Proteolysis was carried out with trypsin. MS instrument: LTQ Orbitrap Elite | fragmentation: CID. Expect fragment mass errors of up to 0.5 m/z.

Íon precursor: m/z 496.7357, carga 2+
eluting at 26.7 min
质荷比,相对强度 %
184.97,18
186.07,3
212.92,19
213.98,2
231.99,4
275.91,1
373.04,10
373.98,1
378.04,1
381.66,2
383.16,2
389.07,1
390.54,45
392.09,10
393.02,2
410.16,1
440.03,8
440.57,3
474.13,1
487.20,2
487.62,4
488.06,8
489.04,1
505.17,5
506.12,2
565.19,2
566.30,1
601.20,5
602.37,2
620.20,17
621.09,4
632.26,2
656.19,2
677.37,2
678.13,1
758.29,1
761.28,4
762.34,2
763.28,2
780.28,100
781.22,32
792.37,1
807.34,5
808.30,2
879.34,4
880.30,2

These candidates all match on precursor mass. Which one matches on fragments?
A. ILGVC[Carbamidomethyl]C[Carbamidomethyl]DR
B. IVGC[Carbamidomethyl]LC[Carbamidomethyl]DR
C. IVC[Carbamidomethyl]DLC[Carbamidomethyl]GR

The answer is C, IVC[Carbamidomethyl]DLC[Carbamidomethyl]GR. Matched b and y ions: 3 for A, 5 for B and 13 for C.

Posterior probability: 0.99
Marked peaks: 780.28 y6, 390.54 y6++, 781.22 y6 M+1, 212.92 b2, 184.97 a2, 620.20 y5, 373.04 b3, 392.09 y3, 440.03 y7++, 505.17 y4, 601.20 b5, 879.34 y7, 621.09 y5 M+1, 487.62 precursor-H2O++, 761.28 b6, 231.99 y2, 487.20 y4-H2O, 602.37 b5 M+1, 763.28 y6-NH3, 393.02 y3 M+1, 762.34 b6 M+1, 506.12 y4 M+1, 880.30 y7 M+1, 373.98 b3 M+1